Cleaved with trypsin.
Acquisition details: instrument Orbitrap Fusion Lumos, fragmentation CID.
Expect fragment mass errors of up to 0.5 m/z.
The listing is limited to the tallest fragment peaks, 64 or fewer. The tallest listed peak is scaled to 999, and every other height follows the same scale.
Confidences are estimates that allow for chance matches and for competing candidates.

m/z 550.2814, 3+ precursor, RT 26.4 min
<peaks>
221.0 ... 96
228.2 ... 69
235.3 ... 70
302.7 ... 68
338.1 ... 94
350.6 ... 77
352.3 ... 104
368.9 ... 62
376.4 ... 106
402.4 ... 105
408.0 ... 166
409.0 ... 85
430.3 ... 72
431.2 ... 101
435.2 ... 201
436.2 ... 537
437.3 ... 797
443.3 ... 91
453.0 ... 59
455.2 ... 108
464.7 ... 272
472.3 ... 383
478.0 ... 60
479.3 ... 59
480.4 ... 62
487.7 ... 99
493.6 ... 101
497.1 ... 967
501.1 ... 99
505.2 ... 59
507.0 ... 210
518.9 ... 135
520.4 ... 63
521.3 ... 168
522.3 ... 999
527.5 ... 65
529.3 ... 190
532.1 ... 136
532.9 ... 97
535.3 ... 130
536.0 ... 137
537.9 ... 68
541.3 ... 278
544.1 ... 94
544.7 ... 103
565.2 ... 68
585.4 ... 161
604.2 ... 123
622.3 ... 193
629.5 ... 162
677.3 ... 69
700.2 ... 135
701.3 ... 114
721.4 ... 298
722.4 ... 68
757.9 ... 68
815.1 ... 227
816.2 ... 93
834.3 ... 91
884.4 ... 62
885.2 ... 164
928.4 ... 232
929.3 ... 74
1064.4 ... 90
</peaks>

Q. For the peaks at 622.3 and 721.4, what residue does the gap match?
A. A difference of 99.1 is observed; it matches valine (V), residue mass 99.1.

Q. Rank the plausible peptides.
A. [TMT6plex]-YQTVIDDIC[Carbamidomethyl]HR (confidence 99%)

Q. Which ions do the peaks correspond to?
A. 350.6 is y5(2+) | 408.0 is y6(2+) | 455.2 is y3-NH3 | 464.7 is y7(2+) | 472.3 is y3 | 505.2 is y8-H2O(2+) | 521.3 is b2 | 585.4 is y4 | 604.2 is b3-H2O | 622.3 is b3 | 700.2 is y5 | 721.4 is b4 | 722.4 is b4 iso1 | 815.1 is y6 | 816.2 is y6 iso1 | 834.3 is b5 | 928.4 is y7 | 929.3 is y7 iso1 | 1064.4 is b7

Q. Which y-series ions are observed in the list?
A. y3, y4, y5, y6 and y7.

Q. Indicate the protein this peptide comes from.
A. Squalene synthase (Fdft1, P53798), residues 139 to 149.